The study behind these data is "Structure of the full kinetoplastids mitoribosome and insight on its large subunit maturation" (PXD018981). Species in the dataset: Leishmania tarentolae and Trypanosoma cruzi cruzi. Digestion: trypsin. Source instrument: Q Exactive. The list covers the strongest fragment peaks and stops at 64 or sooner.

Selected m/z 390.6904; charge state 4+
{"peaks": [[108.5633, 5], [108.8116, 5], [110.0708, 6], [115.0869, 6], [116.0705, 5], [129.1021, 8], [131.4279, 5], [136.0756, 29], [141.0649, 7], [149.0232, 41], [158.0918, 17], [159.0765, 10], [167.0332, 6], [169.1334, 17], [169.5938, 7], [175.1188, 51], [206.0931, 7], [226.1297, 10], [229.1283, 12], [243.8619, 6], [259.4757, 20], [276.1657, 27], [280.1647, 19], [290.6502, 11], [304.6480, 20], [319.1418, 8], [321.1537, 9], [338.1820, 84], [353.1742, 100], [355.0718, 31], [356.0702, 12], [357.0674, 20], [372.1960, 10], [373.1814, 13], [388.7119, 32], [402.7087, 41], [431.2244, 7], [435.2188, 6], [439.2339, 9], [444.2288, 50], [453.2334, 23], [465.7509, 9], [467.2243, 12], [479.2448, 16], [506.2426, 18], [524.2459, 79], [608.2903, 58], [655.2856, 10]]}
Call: GQRHEPVTMGEYR - high
PTMs: none
Molecular formula: C65H102N22O21S
Monoisotopic mass: 1558.7311 Da
Precursor mass error: +0.9 ppm
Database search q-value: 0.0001
Neutral mass: 1558.732 Da
Residues whose order the peaks leave open: G1-H4
Peak identities:
353.1742,b(6)++
338.1820,y(2)
524.2459,y(4)
608.2903,b(5)
175.1188,y(1)
444.2288,b(8)-H2O++
402.7087,b(7)++
136.0756,immonium Y
453.2334,b(8)++
304.6480,b(5)++
158.0918,a(2)
479.2448,b(4)
467.2243,y(3)
655.2856,y(5)
321.1537,y(2)-NH3
319.1418,y(5)-H2O++
169.5938,y(2)++
110.0708,immonium H